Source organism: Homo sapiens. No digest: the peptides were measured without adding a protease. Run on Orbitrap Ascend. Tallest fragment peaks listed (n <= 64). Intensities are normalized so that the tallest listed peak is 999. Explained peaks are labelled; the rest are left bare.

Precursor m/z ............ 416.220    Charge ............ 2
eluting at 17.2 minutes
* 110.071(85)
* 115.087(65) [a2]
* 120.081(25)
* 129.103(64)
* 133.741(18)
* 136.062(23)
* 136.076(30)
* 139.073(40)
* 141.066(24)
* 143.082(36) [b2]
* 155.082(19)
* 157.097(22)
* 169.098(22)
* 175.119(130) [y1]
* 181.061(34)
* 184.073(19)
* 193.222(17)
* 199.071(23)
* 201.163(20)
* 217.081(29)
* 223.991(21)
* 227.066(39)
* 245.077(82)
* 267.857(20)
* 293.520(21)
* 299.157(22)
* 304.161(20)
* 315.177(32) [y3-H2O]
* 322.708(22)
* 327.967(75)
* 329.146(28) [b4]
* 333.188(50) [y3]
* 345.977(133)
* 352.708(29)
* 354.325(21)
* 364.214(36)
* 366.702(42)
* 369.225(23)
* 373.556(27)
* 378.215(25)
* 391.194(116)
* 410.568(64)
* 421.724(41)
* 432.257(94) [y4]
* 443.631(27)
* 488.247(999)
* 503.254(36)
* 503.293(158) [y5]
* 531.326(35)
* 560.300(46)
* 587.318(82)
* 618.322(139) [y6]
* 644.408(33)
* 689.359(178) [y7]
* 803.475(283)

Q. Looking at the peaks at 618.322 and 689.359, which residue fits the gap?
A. The separation is 71.037, consistent with alanine (A) at residue mass 71.037.

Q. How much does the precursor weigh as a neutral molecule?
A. Mass (neutral) 830.425 Da, computed as (m/z − 1.00728) × 2.

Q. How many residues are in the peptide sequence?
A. 9 residues.

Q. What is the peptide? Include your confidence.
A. AAADAVTGR (99%)

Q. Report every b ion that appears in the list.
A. b2 and b4.

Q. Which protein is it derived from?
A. Serine/threonine-protein kinase WNK1 (WNK1, Q9H4A3), residues 42 to 50.

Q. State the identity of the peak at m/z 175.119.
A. Ion y1 is the peak at m/z 175.119: the last residue (R), charge 1+.